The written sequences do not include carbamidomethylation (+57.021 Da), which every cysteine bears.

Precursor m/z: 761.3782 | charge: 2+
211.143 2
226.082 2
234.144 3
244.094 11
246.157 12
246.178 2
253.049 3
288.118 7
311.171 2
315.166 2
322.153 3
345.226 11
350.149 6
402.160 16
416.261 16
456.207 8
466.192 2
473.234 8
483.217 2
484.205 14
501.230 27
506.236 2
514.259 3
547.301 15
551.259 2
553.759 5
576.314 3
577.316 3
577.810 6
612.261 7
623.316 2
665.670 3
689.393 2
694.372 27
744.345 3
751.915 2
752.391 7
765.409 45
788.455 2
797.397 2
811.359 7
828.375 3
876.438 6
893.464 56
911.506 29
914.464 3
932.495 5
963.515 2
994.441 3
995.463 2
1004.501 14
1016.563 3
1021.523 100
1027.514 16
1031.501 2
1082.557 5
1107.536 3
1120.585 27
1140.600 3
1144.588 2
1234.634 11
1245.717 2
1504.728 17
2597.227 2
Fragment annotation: 246.157 is y2, 345.226 is y3, 416.261 is y4, 547.301 is y5, 694.372 is y6, 765.409 is y7, 893.464 is y8, 1021.523 is y9, 1120.585 is y10, 1234.634 is y11, 288.118 is b3, 402.160 is b4, 501.230 is b5, 828.375 is b8, 876.438 is y8-NH3, 1004.501 is y9-NH3, 483.217 is b5-H2O, 484.205 is b5-NH3, 612.261 is b6-NH3, 811.359 is b8-NH3, 473.234 is a5, 226.082 is int. EN-H2O, 244.094 is int. EN
Proposed peptide: TGENVQQAFMAVAR - high, 99%
PTMs: none; Elemental formula: C64H104N20O21S; Precursor error: +0.8 ppm; Matched intensity: 70%; Bond coverage: 10 of 13; From protein: Ras-related protein Rab-1 (NEMVEDRAFT_v1g229445, A7S5I3); Residues: 162-175; Protein's organism: Nematostella vectensis

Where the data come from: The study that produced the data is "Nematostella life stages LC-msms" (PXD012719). The sample was prepared from Nematostella vectensis. Protease: trypsin. Measurements were performed with Q Exactive as the instrument. These are deconvoluted peaks, so an ion of higher charge, the precursor included, can appear at its 1+ m/z.